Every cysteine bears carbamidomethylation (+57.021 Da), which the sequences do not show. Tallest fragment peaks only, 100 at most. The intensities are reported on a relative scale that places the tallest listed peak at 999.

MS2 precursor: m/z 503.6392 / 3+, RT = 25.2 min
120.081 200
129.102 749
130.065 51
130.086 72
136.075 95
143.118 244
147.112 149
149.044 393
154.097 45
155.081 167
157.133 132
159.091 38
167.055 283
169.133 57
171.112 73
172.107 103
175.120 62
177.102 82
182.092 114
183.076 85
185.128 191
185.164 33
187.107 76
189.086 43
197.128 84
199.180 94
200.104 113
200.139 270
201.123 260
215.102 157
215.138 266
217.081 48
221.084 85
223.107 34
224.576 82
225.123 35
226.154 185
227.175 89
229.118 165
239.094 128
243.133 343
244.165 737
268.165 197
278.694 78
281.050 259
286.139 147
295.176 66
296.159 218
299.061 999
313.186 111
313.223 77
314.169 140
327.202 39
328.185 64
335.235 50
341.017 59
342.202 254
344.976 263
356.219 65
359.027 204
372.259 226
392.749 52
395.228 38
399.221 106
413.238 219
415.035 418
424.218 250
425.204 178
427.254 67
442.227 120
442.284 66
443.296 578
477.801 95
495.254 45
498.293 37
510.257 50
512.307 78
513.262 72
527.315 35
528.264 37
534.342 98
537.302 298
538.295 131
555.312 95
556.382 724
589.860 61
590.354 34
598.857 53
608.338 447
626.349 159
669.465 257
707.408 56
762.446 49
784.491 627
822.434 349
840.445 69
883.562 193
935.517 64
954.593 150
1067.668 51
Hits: {"QAIELAVDILAKPK": "99%"}
Mods: none
Molecular formula: C69H121N17O20
Precursor mass error: -1.1 ppm
Stretches of unproven order: Q1-A2
Ions assigned:
  129.102 y1-H2O+
  244.165 y2+
  556.382 y5+
  784.491 y7+
  443.296 y4+
  608.338 b6-H2O+
  822.434 b8-H2O+
  243.133 internal IE
  537.302 b5-H2O+
  200.139 internal AK
  215.138 internal IE-CO
  201.123 internal DI-CO
  669.465 y6+
  342.202 internal DIL
  424.218 b4-H2O+
  143.118 internal AV-CO
  372.259 y3+
  413.238 internal ELAV
  296.159 b3-NH3+
  883.562 y8+
  185.128 internal AI
  226.154 y2-H2O+
  425.204 b4-NH3+
  229.118 internal DI
  626.349 b6+
  215.102 internal VD
  954.593 y9+
  147.112 y1+
  286.139 internal AVD
  314.169 internal AIE
  157.133 internal AI-CO
  442.227 b4+
  182.092 b2-H2O+
  200.104 b2+
  313.186 b3+
  399.221 internal LAVD
  172.107 a2+
  534.342 y10++
  477.801 y9++
  555.312 b5+
  199.180 internal IL-CO
  227.175 internal IL
  183.076 b2-NH3+
  278.694 y5++
  313.223 internal LAK
  187.107 internal VD-CO
  171.112 internal AV
  130.086 y1-NH3+
  840.445 b8+
  427.254 internal AIEL
  442.284 y8++
  295.176 b3-H2O+
  356.219 internal IEL
  328.185 internal VDI
  935.517 b9-H2O+
  589.860 y11-H2O++
  707.408 b7-H2O+
  392.749 y7++
  335.235 y6++
  527.315 a5+
  225.123 internal IE-H2O
  590.354 y11-NH3++

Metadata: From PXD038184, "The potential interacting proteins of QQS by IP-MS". The biological source of the sample is Arabidopsis thaliana. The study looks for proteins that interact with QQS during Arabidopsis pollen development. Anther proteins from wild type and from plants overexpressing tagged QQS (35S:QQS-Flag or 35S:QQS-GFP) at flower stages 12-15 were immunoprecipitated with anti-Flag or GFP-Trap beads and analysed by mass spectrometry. Proteins were cut into peptides with trypsin. The peptide ions were fragmented by HCD; the mass spectrometer was LTQ.